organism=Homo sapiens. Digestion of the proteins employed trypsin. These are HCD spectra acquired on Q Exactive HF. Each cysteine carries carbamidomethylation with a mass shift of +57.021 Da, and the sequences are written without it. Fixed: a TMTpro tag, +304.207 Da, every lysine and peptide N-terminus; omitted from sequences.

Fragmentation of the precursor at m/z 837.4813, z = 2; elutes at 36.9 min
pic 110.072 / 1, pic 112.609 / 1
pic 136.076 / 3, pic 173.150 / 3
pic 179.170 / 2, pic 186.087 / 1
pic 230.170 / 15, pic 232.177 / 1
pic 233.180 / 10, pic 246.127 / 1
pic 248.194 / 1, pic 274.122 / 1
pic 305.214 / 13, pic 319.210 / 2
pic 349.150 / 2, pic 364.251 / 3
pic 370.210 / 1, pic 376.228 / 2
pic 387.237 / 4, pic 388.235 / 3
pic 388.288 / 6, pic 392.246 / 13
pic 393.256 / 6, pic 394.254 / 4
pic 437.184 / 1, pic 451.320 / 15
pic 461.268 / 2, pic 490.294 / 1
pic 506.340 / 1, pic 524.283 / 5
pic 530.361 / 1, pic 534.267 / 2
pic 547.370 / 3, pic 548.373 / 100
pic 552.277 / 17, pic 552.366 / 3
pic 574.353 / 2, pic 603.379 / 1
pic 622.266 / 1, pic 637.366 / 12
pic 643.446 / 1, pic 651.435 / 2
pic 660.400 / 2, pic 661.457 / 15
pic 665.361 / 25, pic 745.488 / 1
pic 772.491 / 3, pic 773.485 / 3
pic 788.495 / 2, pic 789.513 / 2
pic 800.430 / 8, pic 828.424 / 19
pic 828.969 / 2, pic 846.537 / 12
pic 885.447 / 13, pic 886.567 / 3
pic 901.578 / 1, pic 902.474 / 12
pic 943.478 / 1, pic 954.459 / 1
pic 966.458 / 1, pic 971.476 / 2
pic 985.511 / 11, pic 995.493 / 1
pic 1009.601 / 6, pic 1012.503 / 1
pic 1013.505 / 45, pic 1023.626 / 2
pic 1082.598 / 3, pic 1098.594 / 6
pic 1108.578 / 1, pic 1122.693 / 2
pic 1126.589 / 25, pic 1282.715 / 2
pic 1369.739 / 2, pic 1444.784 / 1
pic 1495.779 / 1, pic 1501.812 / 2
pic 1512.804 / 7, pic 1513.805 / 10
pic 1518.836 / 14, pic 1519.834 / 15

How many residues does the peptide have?
It contains 9 residues.

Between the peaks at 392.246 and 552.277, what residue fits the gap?
The gap amounts to 160.031; the matching residue is cysteine (C) with carbamidomethylation at residue mass 160.031.

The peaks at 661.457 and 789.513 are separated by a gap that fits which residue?
The residue matching the gap of 128.056 is glutamine (Q), residue mass 128.059.

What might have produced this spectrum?
SCLYGQLPK
Match probability: 0.99
Not ruled out: nothing close

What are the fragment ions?
immonium Y = 136.076; internal GQ = 186.087; internal CL-CO = 246.127; internal CL = 274.122; cleaved tag = 305.214; internal YGQ = 349.150; a1 = 364.251; b1 = 392.246; internal CLY = 437.184; y1 = 451.320; a2 = 524.283; y2-H2O = 530.361; b2-H2O = 534.267; y2 = 548.373; b2 = 552.277; a3 = 637.366; y3-H2O = 643.446; y3 = 661.457; b3 = 665.361; y4-NH3 = 772.491; y4 = 789.513; a4 = 800.430; b4 = 828.424; precursor-NH3 2+ = 828.969; y5 = 846.537; b5 = 885.447; a6 = 985.511; b6-H2O = 995.493; y6 = 1009.601; b6 = 1013.505; a7 = 1098.594; b7-H2O = 1108.578; y7 = 1122.693; b7 = 1126.589; y8 = 1282.715